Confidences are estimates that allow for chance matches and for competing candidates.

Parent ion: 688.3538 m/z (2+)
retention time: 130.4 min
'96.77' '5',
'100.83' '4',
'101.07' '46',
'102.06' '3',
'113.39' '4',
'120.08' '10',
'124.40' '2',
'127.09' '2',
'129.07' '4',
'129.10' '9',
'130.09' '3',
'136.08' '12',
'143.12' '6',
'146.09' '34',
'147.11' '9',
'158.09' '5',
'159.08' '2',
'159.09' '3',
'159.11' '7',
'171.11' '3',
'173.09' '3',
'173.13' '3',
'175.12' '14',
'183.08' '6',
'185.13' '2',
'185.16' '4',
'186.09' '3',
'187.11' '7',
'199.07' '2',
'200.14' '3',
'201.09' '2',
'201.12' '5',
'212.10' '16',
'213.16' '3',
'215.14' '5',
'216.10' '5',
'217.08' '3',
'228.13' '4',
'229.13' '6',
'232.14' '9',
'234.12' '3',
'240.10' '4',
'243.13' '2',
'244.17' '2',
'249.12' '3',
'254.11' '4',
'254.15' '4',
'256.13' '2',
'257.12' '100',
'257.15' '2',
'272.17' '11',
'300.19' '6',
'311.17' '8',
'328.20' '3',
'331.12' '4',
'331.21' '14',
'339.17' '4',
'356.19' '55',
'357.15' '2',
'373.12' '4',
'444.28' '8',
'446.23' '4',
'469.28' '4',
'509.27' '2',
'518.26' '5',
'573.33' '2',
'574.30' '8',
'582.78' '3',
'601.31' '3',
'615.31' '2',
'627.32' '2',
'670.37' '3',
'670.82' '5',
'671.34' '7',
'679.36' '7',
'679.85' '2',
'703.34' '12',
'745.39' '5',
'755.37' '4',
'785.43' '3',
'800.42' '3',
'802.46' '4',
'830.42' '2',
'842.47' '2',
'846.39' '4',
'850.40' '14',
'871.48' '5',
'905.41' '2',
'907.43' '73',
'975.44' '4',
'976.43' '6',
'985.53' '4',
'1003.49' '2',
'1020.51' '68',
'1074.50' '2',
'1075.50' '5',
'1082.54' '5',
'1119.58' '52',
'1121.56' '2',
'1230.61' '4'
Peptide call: (+57.02)-AQVLGFEQDVGR
Certainty: favoured
Competing matches: nothing close
Peak identities: 101.07 a1; 102.06 immonium E; 120.08 immonium F; 129.07 b1; 143.12 internal LG-CO; 158.09 y1-NH3; 171.11 internal LG; 175.12 y1; 185.16 internal VL-CO; 200.14 internal QV-CO; 213.16 internal VL; 228.13 internal QV; 229.13 a2; 232.14 y2; 240.10 b2-NH3; 257.12 b2; 328.20 a3; 331.21 y3; 339.17 b3-NH3; 356.19 b3; 446.23 y4; 469.28 b4; 509.27 b5-NH3; 574.30 y5; 615.31 y11-H2O^2; 703.34 y6; 850.40 y7; 907.43 y8; 1003.49 y9-NH3; 1020.51 y9; 1119.58 y10; 1230.61 y11-NH3

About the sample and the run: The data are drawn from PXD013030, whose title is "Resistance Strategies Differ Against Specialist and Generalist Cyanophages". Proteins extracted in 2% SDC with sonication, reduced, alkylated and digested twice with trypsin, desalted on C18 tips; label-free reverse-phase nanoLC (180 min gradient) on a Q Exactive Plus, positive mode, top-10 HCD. The digest was prepared with trypsin. The experiment used HCD for fragmentation.